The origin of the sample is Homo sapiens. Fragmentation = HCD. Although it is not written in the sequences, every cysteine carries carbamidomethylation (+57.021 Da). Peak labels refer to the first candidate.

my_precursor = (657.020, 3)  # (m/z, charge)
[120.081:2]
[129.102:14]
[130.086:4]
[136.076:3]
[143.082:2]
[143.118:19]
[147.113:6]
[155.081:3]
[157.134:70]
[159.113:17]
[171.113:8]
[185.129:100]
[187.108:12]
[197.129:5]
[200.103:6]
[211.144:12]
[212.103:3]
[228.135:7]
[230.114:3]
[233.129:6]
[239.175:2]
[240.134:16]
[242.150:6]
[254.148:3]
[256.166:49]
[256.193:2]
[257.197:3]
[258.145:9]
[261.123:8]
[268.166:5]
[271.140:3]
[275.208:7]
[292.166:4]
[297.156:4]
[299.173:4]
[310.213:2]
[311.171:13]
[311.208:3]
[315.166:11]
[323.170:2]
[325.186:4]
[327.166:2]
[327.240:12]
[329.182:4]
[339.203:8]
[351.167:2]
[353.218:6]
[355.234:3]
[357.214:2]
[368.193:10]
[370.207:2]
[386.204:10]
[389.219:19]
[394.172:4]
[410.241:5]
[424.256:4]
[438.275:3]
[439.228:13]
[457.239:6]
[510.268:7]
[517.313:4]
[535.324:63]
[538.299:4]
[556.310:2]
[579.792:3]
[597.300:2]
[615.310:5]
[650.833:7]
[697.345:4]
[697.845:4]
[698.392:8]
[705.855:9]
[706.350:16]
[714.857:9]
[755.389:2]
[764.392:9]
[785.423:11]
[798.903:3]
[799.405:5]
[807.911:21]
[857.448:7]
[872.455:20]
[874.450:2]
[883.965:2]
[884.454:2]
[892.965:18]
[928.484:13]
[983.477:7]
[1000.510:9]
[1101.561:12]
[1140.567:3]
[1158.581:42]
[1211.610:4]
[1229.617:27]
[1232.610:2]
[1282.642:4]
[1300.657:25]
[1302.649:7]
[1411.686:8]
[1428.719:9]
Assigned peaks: y1 +K 147.113, y2 +K 275.208, y3 +Y 438.275, y4 +P 535.324, y4²⁺ 268.166, y5 +Y 698.392, y6 +S 785.423, y7 +S 872.455, y8 +Q 1000.510, y9 +T 1101.561, y10 +G 1158.581, y10²⁺ 579.792, y11 +A 1229.617, y11²⁺ 615.310, y12 +A 1300.657, y12²⁺ 650.833, y13 +Q 1428.719, y13²⁺ 714.857, y14²⁺ +V 764.392, y15²⁺ +S 807.911, y16²⁺ +V 857.448, y17²⁺ +A 892.965, y18²⁺ +A 928.484, b2 +IA 185.129, b3 +A 256.166, b4 +V 355.234, y1-H2O 129.102, y1-NH3 130.086, y2-H2O 257.197, y4-H2O 517.313, y8-NH3 983.477, y10-H2O 1140.567, y11-H2O 1211.610, y12-H2O 1282.642, y13-NH3 1411.686, y13-H2O²⁺ 705.855, y13-NH3²⁺ 706.350, y14-H2O²⁺ 755.389, y15-H2O²⁺ 798.903, y15-NH3²⁺ 799.405, y17-H2O²⁺ 883.965, y17-NH3²⁺ 884.454, b5-H2O 424.256, a2 157.134, a4 327.240, internal AA 143.082, internal AV-CO 143.118, internal VS-CO 159.113, internal AV 171.113, internal VS 187.108, internal QA 200.103, internal TQ-H2O 212.103, internal VQ 228.135, internal TQ 230.114, internal YP-CO 233.129, internal AVS-H2O 240.134, internal AAV 242.150, internal AVS 258.145, internal YP 261.123, internal QAA 271.140, internal YK 292.166, internal SVQ-H2O 297.156, internal VQA 299.173, internal SVQ 315.166, internal AAVS 329.182, internal AVSV 357.214, internal VQAA 370.207, internal SVQA 386.204, internal PYK 389.219, imm(Y) 136.076
Best hit: IAAVSVQAAGTQSSYPYKK 0.99
PTMs: none | Elemental formula: C88H141N23O28 | Monoisotopic mass: 1968.0316 Da | Cleavages seen: 18 of 18 | Protein's organism: Homo sapiens | Stretches of unproven order: none